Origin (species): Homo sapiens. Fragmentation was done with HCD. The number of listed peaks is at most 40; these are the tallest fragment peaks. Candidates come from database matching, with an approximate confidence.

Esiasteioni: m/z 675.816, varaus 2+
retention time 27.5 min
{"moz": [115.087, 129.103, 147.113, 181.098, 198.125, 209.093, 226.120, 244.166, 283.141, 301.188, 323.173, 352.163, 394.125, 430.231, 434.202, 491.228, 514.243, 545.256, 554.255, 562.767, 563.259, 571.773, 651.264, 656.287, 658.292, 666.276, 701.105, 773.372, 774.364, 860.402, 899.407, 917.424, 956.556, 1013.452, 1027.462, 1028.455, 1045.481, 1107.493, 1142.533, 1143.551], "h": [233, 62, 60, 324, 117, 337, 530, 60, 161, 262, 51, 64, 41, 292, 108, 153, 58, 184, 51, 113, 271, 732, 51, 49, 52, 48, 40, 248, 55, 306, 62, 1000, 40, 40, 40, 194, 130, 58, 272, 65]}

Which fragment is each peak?
y1-H2O at 129.103, y1 at 147.113, a2 at 181.098, int. PQ-CO at 198.125, b2 at 209.093, int. PQ at 226.120, y2 at 244.166, int. PQG at 283.141, y3 at 301.188, int. PPQ at 323.173, y4 at 430.231, b4 at 434.202, b5 at 491.228, y10-H2O(2+) at 514.243, y5 at 545.256, y11-H2O(2+) at 562.767, y11-NH3(2+) at 563.259, y11(2+) at 571.773, y6-H2O at 656.287, y7 at 773.372, y8 at 860.402, y9-H2O at 899.407, y9 at 917.424, y10-H2O at 1027.462, y10-NH3 at 1028.455, y10 at 1045.481, y11 at 1142.533

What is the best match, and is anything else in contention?
  (pyro)-QPPQGSVEDEGPK: 0.99

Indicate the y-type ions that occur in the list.
y1, y2, y3, y4, y5, y7, y8, y9, y10 and y11.

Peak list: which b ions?
b2, b4 and b5.